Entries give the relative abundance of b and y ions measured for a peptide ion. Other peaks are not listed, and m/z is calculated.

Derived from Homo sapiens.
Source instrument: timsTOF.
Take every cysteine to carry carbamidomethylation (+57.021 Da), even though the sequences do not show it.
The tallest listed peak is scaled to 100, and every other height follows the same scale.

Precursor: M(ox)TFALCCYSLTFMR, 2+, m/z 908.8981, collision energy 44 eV
1568.706   44 y12
1421.637   42 y11
1350.600   15 y10
1237.516   54 y9
1077.486   47 y8
917.455   31 y7
754.392   49 y6
667.360   33 y5
580.280   100 b5
554.276   67 y4
467.196   30 b4
453.228   32 y3
396.159   53 b3

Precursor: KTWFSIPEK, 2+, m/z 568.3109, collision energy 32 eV
1007.520   54 y8
989.509   66 b8
906.472   94 y7
763.414   60 b6
720.393   100 y6
650.330   38 b5
573.324   22 y5
563.298   39 b4
416.229   27 b3
373.208   91 y3

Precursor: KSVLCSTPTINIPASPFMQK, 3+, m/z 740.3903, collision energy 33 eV
1346.714   38 y12
1314.709   43 b12
1201.625   42 b11
1132.582   31 y10
1087.582   33 b10
1018.539   34 y9
974.498   23 b9
907.479   26 b17++
905.455   76 y8
808.402   26 y7
776.397   40 b7
737.365   73 y6
722.387   41 y13++
657.858   65 b12++
650.333   31 y5
601.316   100 b11++
588.317   64 b5
544.294   45 b10++
509.773   41 y9++
487.752   73 b9++
453.231   58 y8++
437.229   93 b8++
428.287   34 b4

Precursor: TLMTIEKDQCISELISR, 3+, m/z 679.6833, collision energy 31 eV
911.956   74 y15++
739.369   49 y12++
704.394   64 y6
617.362   94 y5
466.742   100 b8++
447.227   99 b4

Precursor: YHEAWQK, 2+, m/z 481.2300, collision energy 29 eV
815.347   13 b6
798.389   18 y6
687.289   44 b5
661.330   99 y5
532.288   31 y4
501.209   100 b4
461.251   16 y3
430.172   71 b3
301.130   96 b2
275.171   25 y2

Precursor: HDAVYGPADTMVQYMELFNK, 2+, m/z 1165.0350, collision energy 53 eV
1257.557   16 b12
1072.513   89 y8
926.400   60 b9
643.283   100 b6
586.262   100 b5
423.199   53 b4
324.130   78 b3
261.156   61 y2
253.093   81 b2

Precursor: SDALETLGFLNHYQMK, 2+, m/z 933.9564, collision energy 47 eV
934.452   100 b9
933.461   32 y7
787.383   19 b8
730.362   10 b7
706.334   21 y5
617.278   31 b6
569.275   40 y4
516.230   50 b5
406.212   26 y3
387.187   33 b4
274.103   18 b3

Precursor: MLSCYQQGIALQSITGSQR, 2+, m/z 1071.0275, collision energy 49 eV
1486.797   29 y14
1358.739   47 y13
1265.602   43 b11
1230.680   29 y12
1081.480   25 b9
1060.575   22 y10
989.537   52 y9
968.396   52 b8
876.453   50 y8
748.395   45 y7
661.363   36 y6
655.258   100 b5
548.279   68 y5
492.194   63 b4
447.231   82 y4

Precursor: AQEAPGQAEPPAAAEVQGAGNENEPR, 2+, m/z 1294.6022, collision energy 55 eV
1441.667   27 y14
1418.655   13 b15
1289.612   90 b14
1218.575   61 b13
1170.550   50 y11
1071.481   69 y10
943.423   77 y9
882.395   80 b9
815.364   47 y7
753.353   46 b8
682.315   53 b7
554.257   57 b6
515.257   100 y4